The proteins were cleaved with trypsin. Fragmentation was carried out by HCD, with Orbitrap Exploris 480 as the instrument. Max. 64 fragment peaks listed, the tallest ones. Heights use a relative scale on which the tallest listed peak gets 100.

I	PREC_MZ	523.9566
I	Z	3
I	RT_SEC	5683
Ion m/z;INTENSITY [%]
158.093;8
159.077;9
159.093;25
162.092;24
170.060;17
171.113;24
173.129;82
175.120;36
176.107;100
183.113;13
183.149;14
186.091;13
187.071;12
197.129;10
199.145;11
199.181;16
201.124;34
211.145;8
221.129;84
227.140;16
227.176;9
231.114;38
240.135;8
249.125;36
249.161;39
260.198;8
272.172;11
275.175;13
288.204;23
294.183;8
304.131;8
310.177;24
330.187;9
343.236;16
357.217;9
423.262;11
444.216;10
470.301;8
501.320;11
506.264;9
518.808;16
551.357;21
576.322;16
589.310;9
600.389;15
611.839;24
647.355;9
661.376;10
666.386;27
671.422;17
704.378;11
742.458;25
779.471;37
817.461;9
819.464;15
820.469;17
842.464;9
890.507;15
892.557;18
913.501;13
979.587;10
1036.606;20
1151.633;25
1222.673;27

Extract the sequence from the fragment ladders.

Precursor m/z = 523.9566, charge = 3+, neutral mass = 1568.848 Da.

From the C-terminus, the y series, with water plus one proton (19.018) as its origin:
y2 310.177: +291.159 = a gap that fits K + Y (order open)
y3 423.262: +113.085 = L/I
y4 551.357: +128.095 = K
y5 666.386: +115.029 = D
y6 779.471: +113.085 = L/I
y7 892.557: +113.086 = L/I
y8 979.587: +87.030 = S
y9 1036.606: +57.019 = G
y10 1151.633: +115.027 = D
y11 1222.673: +71.040 = A
From the last y ion up to MH+: 347.18 = residues left unassigned

These singly charged ions give only part of the sequence: [gap 347.18]ADGSLLDKL[gap 291.159]. L stands for leucine or isoleucine, which have the same mass.

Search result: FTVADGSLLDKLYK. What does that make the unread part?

347.18 = FTV (calculated 347.185)
291.159 = YK (calculated 291.158)
Peptide mass: 1568.845 Da (calculated).

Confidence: 0.99
Fragment annotation:
221.13  a2
231.11  b2-H2O
249.13  b2
310.18  y2
330.19  b3-H2O
357.22  int. LDK
423.26  y3
470.30  int. LLDK
518.81  y9(2+)
551.36  y4
576.32  y10(2+)
611.84  y11(2+)
661.38  y12(2+)
666.39  y5
779.47  y6
892.56  y7
979.59  y8
1036.61  y9
1151.63  y10
1222.67  y11